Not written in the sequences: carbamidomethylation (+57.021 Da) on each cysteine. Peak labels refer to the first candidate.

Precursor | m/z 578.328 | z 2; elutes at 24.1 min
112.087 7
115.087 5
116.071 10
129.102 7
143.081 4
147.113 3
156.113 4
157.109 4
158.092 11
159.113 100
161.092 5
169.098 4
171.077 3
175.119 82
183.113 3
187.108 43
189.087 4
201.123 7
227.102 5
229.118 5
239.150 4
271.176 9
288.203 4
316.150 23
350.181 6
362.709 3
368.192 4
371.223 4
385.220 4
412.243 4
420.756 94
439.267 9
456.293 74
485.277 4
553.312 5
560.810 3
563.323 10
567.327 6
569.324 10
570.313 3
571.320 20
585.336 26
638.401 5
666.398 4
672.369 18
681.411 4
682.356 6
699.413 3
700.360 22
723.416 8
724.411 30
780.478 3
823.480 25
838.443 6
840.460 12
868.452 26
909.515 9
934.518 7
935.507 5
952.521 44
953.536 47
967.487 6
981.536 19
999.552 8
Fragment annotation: 112.087 (Imm-R-NH3), 157.109 (y1-H2O), 158.092 (y1-NH3), 159.113 (a2), 169.098 (b2-H2O), 175.119 (y1), 187.108 (b2), 201.123 (VE-CO internal), 227.102 (EP internal), 229.118 (VE internal), 271.176 (y2-NH3), 288.203 (y2), 316.150 (b3), 362.709 (y6-NH3(2+)), 371.223 (y6(2+)), 385.220 (EVR internal), 412.243 (y7-NH3(2+)), 420.756 (y7(2+)), 439.267 (y4-NH3), 456.293 (y4), 485.277 (y8(2+)), 553.312 (b5-H2O), 567.327 (y5-H2O), 569.324 (p-H2O(2+)), 571.320 (b5), 585.336 (y5), 672.369 (a6), 682.356 (b6-H2O), 700.360 (b6), 724.411 (y6-NH3), 823.480 (y7-NH3), 840.460 (a8), 868.452 (b8), 952.521 (y8-NH3), 953.536 (a9), 981.536 (b9)
Peptide matches:
  SVEVREPALR - 99%
PTMs: none; Intensity explained: 85%; Backbone bonds with an ion: 7 of 9; Measured neutral mass: 1154.641 Da

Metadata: Recorded for this sample: run type: standard. Dissociation method: HCD. Sample: chemically synthesised peptides.